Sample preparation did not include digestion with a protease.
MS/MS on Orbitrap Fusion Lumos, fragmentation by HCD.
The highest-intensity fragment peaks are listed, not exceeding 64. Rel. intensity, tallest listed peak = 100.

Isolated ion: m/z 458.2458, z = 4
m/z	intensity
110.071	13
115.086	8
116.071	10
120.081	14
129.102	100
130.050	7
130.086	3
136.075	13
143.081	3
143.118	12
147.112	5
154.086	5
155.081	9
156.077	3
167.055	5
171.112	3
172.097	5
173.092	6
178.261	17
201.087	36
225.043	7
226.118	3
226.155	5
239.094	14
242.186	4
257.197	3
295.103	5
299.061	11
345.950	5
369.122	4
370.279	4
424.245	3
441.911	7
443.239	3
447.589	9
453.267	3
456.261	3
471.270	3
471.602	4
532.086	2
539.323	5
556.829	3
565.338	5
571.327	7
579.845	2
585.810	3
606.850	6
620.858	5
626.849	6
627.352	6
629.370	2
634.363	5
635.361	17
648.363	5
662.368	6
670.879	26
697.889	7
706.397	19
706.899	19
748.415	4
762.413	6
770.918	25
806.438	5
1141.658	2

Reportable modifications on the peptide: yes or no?
Nope.

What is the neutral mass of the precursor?
By the relation M = (m/z − 1.00728) × 4, M is 1828.954 Da.

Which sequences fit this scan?
KLKGEKKDDVQAAEAEA
How sure: 0.99
Could also be: none found

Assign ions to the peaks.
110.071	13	?
115.086	8	?
116.071	10	?
120.081	14	?
129.102	100	?
130.050	7	?
130.086	3	?
136.075	13	?
143.081	3	?
143.118	12	?
147.112	5	?
154.086	5	?
155.081	9	?
156.077	3	?
167.055	5	?
171.112	3	?
172.097	5	?
173.092	6	?
178.261	17	?
201.087	36	y2-H2O
225.043	7	?
226.118	3	?
226.155	5	?
239.094	14	?
242.186	4	b2
257.197	3	?
295.103	5	?
299.061	11	?
345.950	5	?
369.122	4	?
370.279	4	b3
424.245	3	?
441.911	7	?
443.239	3	?
447.589	9	b12+++
453.267	3	?
456.261	3	?
471.270	3	b13+++
471.602	4	b13+++ isotope
532.086	2	?
539.323	5	?
556.829	3	?
565.338	5	?
571.327	7	b10++
579.845	2	?
585.810	3	?
606.850	6	?
620.858	5	?
626.849	6	b11-NH3++
627.352	6	b11-NH3++ isotope
629.370	2	?
634.363	5	?
635.361	17	b11++
648.363	5	?
662.368	6	b12-NH3++
670.879	26	b12++
697.889	7	b13-NH3++
706.397	19	b13++
706.899	19	b13++ isotope
748.415	4	?
762.413	6	?
770.918	25	b14++
806.438	5	b15++
1141.658	2	b10

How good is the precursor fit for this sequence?
+0.6 ppm, based on a calculated m/z of 458.2455.